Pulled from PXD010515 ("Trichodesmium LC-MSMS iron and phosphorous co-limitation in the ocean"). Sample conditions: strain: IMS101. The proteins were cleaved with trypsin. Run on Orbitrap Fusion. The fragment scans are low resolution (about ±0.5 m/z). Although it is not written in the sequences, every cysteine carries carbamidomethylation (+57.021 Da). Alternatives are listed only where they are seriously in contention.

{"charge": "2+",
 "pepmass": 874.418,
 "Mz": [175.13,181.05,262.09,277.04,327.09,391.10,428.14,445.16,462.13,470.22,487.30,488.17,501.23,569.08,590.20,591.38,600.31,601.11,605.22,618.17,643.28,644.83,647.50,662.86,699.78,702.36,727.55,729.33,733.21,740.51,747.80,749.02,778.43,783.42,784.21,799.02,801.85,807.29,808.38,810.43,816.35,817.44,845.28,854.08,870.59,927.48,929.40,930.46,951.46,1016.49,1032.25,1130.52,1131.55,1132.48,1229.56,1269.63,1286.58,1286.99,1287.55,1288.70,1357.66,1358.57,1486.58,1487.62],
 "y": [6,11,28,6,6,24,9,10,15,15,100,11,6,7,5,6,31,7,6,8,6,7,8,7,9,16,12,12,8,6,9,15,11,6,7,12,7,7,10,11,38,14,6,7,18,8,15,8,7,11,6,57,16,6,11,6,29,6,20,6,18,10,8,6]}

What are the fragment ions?
mz,ion
175.13,y1 +R
487.30,y4 +PSQ
600.31,y5 +I
729.33,y6 +E
816.35,y7 +S
929.40,y8 +I
1016.49,y9 +S
1130.52,y10 +N
1229.56,y11 +V
1286.58,y12 +G
1357.66,y13 +A
1486.58,y14 +E
262.09,b2 +NM(ox)
391.10,b3 +E
462.13,b4 +A
618.17,b6 +GV
470.22,y4-NH3
1269.63,y12-NH3
808.38,y15-H2O(2+)
445.16,b4-NH3
501.23,b5-H2O
590.20,a6
488.17,y4 M+1
817.44,y7 M+1
930.46,y8 M+1
1131.55,y10 M+1
1487.62,y14 M+1

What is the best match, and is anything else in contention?
NM(ox)EAGVNSISEIPSQR [almost certain, 99%]